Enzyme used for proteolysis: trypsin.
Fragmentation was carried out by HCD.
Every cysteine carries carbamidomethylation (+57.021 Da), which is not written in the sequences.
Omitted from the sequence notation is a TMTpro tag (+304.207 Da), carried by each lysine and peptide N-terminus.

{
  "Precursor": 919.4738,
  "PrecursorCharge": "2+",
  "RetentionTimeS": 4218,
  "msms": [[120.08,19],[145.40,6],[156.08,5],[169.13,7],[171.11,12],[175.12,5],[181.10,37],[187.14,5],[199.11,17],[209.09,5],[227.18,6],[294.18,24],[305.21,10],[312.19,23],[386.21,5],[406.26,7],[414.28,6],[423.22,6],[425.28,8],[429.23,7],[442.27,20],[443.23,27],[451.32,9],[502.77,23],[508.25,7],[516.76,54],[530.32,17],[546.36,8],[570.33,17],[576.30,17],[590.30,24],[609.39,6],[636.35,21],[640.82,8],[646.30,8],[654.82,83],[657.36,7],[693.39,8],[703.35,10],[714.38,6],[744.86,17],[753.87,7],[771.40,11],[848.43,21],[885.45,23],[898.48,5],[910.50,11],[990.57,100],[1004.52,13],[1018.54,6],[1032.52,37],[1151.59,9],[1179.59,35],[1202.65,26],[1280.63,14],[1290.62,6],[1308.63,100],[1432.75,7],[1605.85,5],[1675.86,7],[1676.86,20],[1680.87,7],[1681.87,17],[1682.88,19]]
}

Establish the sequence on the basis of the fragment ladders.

Neutral mass 1836.933 Da (precursor m/z 919.4738, 2+).

With a proton (1.007) as the starting point, the b ladder from the N-terminus reads:
b1 442.27: +441.26 = H with the terminal +304.21
b2 570.33: +128.06 = Q
b3 657.36: +87.03 = S
b4 714.38: +57.02 = G
b5 771.40: +57.02 = G
b6 885.45: +114.05 = N
b7 1032.52: +147.07 = F
b8 1179.59: +147.07 = F
b9 1308.63: +129.04 = E
Interval from the last b ion to the full peptide (MH+ less H2O): 511.30 = a stretch of undetermined residues

These steps get as far as HQSGGNFFE[511.30], leaving the gaps open.

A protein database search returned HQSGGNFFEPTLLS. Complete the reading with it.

PTLLS accounts for the 511.30 gap (calc. 511.301).
Its calculated mass is 1836.933 Da, and the precursor gives 1836.933.

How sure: very strong
What each peak is: y5 = 530.32, b1 = 442.27, b2 = 570.33, b3 = 657.36, b4 = 714.38, b5 = 771.40, b6 = 885.45, b7 = 1032.52, b7²⁺ = 516.76, b8 = 1179.59, b8²⁺ = 590.30, b9 = 1308.63, b9²⁺ = 654.82, b10²⁺ = 703.35, b11²⁺ = 753.87, b7-NH3²⁺ = 508.25, b9-H2O = 1290.62, b9-NH3²⁺ = 646.30, b11-H2O²⁺ = 744.86, a1 = 414.28, a7 = 1004.52, a8 = 1151.59, a9 = 1280.63, internal PT-CO = 171.11, internal PT-H2O = 181.10, internal PT = 199.11, internal LL = 227.18, internal PTL-H2O = 294.18, internal PTL = 312.19, internal PTLL = 425.28, F immonium = 120.08, intact tag = 305.21